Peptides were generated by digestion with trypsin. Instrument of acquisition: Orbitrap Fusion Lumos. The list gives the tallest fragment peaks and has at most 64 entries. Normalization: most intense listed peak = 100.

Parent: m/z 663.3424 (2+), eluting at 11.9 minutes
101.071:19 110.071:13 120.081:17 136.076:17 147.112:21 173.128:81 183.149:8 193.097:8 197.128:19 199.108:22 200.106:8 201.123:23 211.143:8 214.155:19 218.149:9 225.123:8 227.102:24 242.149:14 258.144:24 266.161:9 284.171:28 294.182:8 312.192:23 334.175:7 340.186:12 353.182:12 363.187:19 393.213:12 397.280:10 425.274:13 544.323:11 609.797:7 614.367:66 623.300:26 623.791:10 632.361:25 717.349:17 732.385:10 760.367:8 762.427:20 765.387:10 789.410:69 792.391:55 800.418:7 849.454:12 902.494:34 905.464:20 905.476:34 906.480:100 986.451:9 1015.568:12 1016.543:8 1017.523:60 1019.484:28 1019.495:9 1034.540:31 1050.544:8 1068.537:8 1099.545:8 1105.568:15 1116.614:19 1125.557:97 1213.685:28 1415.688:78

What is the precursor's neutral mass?
Mass (neutral) 1324.670 Da, computed as (m/z − 1.00728) × 2.

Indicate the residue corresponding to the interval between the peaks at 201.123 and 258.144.
The distance between the peaks is 57.021, which fits the residue mass of glycine (G), 57.021.

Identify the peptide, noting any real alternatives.
SLGYLC[+57.0215]GLVSEK (prob. 99%)

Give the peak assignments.
1125.557: y10, 173.128: a2, 792.391: y7, 905.476: y8, 632.361: y6, 258.144: b3, 201.123: b2, 147.112: y1, 363.187: y3, 136.076: imm. Y, 1068.537: y9, 334.175: LGY internal